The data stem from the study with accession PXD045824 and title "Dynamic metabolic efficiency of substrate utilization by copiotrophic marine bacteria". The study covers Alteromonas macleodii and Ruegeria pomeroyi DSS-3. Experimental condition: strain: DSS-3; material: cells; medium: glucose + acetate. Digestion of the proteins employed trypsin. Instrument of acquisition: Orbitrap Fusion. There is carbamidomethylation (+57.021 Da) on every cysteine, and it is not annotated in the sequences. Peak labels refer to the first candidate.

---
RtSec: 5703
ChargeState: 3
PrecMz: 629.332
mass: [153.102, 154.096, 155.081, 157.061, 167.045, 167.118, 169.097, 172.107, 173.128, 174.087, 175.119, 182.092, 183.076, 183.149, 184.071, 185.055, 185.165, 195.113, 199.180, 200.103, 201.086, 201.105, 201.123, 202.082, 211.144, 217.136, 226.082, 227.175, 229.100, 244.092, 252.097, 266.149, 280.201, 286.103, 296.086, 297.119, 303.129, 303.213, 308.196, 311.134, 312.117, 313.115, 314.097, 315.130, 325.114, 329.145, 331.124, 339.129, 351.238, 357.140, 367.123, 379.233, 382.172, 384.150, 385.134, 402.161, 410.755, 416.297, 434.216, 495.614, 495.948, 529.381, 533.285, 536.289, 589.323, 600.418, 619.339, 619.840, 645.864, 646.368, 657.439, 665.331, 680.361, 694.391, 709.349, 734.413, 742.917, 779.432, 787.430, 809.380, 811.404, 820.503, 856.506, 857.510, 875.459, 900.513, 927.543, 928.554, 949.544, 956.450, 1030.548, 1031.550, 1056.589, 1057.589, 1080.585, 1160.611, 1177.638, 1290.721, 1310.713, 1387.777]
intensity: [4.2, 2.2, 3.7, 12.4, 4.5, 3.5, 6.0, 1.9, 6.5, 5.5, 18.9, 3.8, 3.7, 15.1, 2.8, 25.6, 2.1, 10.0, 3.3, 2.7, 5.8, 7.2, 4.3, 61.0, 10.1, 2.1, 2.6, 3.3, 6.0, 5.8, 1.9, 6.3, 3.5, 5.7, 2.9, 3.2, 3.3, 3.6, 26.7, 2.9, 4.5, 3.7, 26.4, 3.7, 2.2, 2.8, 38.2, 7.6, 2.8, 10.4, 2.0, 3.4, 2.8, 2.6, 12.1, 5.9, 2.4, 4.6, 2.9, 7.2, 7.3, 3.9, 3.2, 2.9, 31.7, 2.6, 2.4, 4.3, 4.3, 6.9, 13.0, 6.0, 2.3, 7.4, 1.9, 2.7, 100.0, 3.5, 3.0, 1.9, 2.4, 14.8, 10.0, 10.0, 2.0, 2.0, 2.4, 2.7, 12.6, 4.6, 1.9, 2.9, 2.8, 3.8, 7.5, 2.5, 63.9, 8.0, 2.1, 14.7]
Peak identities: int PP-CO (167.118), int AP (169.097), a2 (174.087), y1 (175.119), int EA-H2O (183.076), int PL-CO (183.149), b2-H2O (184.071), b2-NH3 (185.055), int PP (195.113), int LI-CO (199.180), int EA (201.086), int PM-CO (201.105), b2 (202.082), int PL (211.144), int NE-H2O (226.082), int LI (227.175), int PM (229.100), int NE (244.092), int APP (266.149), int NEA-H2O (297.119), a3 (303.129), y2 (303.213), int PPL (308.196), b3-H2O (313.115), b3-NH3 (314.097), int NEA (315.130), b3 (331.124), int APPL (379.233), b4-H2O (384.150), b4-NH3 (385.134), b4 (402.161), y7++ (410.755), y3 (416.297), y4 (529.381), int PPLPM (536.289), y10++ (589.323), y5 (600.418), y11++ (645.864), y6 (657.439), int PPLPME (665.331), y12++ (694.391), b7 (709.349), y13++ (742.917), y7 (820.503), y8 (949.544), y9 (1080.585), y10-NH3 (1160.611), y10 (1177.638), y11 (1290.721), y12 (1387.777)
Putative IDs: {"SNEAPPLPMEYGALIKR": "99%"}
Monoisotopic mass: 1884.9768 Da; Bond coverage: 15 of 16; Protein: Diaminopimelate decarboxylase (lysA, Q5LXB8); Precursor neutral mass: 1884.974 Da